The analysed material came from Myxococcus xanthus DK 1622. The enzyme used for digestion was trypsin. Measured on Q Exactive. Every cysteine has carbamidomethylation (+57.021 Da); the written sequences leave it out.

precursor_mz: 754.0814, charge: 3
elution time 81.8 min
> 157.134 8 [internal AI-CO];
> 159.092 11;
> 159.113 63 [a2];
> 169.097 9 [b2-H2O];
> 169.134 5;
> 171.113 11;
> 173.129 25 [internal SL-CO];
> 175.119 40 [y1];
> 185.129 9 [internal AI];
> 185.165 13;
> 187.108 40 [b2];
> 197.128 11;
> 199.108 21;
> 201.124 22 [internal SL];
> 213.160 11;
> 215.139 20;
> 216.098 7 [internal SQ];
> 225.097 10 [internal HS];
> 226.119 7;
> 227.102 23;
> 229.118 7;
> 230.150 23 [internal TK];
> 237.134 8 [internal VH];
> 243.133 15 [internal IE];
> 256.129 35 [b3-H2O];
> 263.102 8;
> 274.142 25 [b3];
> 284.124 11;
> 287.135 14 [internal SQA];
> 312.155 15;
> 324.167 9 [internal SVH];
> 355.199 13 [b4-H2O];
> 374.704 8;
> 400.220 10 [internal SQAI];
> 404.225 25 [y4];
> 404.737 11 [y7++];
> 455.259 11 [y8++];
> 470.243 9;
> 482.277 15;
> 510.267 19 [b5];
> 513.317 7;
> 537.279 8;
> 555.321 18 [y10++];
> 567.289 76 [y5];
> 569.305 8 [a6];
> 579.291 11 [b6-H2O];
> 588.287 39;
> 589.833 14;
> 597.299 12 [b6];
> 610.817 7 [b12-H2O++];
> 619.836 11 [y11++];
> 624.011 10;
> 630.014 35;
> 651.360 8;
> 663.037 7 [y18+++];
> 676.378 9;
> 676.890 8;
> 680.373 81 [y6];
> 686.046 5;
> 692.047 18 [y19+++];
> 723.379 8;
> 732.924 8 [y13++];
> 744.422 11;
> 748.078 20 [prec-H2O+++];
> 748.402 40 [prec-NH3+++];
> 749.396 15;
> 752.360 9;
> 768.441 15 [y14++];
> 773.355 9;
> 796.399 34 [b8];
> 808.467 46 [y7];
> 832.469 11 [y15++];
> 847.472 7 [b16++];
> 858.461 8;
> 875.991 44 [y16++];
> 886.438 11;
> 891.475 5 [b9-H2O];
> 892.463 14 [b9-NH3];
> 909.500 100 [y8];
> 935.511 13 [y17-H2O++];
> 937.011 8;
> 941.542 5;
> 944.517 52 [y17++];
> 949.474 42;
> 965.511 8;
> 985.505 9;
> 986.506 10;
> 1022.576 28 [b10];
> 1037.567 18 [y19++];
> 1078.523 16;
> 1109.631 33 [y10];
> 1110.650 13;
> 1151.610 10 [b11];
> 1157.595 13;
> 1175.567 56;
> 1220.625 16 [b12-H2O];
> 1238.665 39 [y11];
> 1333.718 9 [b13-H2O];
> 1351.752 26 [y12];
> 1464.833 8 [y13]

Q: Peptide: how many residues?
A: It has 21 residues.

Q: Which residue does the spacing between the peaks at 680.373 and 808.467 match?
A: Delta = 128.094; match: lysine (K) (residue mass 128.095).

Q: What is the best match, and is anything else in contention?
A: SVSVHSQAIIESLTKIYGATR, 0.99
Further peaks fit a co-eluting peptide: LTDSPVCLVVPEGGSPAYLER [z=3] - b2 at 215.139 | b7 at 773.355 | b8 at 886.438 | y9 at 949.474 | b9 at 985.505 | y10 at 1078.523 | y11 at 1175.567